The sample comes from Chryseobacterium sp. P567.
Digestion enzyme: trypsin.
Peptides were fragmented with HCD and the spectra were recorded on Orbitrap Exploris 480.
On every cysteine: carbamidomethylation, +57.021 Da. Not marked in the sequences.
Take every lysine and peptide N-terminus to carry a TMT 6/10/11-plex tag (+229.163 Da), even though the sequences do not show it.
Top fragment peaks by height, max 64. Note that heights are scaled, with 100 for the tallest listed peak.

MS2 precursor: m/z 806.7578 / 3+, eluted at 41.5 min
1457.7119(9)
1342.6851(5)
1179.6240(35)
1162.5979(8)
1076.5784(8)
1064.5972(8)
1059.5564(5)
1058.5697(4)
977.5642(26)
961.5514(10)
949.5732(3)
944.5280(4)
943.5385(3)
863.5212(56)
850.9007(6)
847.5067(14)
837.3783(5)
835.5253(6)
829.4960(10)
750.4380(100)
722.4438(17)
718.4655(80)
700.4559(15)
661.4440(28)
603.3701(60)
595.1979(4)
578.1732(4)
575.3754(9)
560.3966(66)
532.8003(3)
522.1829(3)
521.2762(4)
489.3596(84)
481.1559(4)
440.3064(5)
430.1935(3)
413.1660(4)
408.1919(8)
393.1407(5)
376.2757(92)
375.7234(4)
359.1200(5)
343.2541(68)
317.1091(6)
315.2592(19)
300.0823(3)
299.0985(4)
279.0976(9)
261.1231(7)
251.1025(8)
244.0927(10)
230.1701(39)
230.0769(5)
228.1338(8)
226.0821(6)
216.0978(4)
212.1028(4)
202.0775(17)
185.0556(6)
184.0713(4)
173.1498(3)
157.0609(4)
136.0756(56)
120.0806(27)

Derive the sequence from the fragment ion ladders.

Precursor m/z 806.7578, charge 3+, neutral mass 2417.252 Da.

The y-ion series, read from the C-terminus, with a start of 19.018 (water plus a proton):
y1 376.2757: +357.2579 = K(+229.16)
y2 489.3596: +113.0839 = L/I
y3 560.3966: +71.0370 = A
y4 661.4440: +101.0474 = T
y5 718.4655: +57.0215 = G
y6 847.5067: +129.0412 = E
y7 961.5514: +114.0447 = N
y8 1076.5784: +115.0270 = D
From the final y ion to the whole peptide (MH+): 1341.68 = an unresolved gap

Start at 1.007 (a proton) and follow the b series from the N-terminus:
b1 343.2541: +342.2468 = L/I with the terminal +229.16
b2 440.3064: +97.0523 = P
b3 603.3701: +163.0637 = Y
b4 750.4380: +147.0679 = F
b5 863.5212: +113.0832 = L/I
b6 977.5642: +114.0430 = N
b7 1064.5972: +87.0330 = S
b8 1179.6240: +115.0268 = D
b9 1342.6851: +163.0611 = Y
b10 1457.7119: +115.0268 = D

With a calculated mass of 2417.252 Da, LPYFLNSDYDNEGTALK is the matched peptide. Note that the steps do not separate L from I.

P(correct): 0.99
Labelled peaks:
- immonium F, 120.0806
- immonium Y, 136.0756
- internal NE-CO, 216.0978
- internal NE-H2O, 226.0821
- internal LN, 228.1338
- internal DN, 230.0769
- tag ion, 230.1701
- internal NE, 244.0927
- internal DY-CO, 251.1025
- internal PY, 261.1231
- internal DY, 279.0976
- internal NSD-H2O, 299.0985
- a(1), 315.2592
- internal NSD, 317.1091
- b(1), 343.2541
- internal DNE, 359.1200
- y(1), 376.2757
- internal YDN, 393.1407
- internal PYF, 408.1919
- internal LNSD, 430.1935
- b(2), 440.3064
- internal SDYD, 481.1559
- y(2), 489.3596
- internal PYFL, 521.2762
- internal YDNE, 522.1829
- y(3), 560.3966
- a(3), 575.3754
- b(3), 603.3701
- y(4), 661.4440
- y(5)-H2O, 700.4559
- y(5), 718.4655
- a(4), 722.4438
- b(4), 750.4380
- y(6)-H2O, 829.4960
- a(5), 835.5253
- y(6), 847.5067
- b(5), 863.5212
- y(7)-H2O, 943.5385
- y(7)-NH3, 944.5280
- a(6), 949.5732
- y(7), 961.5514
- b(6), 977.5642
- y(8)-H2O, 1058.5697
- y(8)-NH3, 1059.5564
- b(7), 1064.5972
- y(8), 1076.5784
- b(8)-NH3, 1162.5979
- b(8), 1179.6240
- b(9), 1342.6851
- b(10), 1457.7119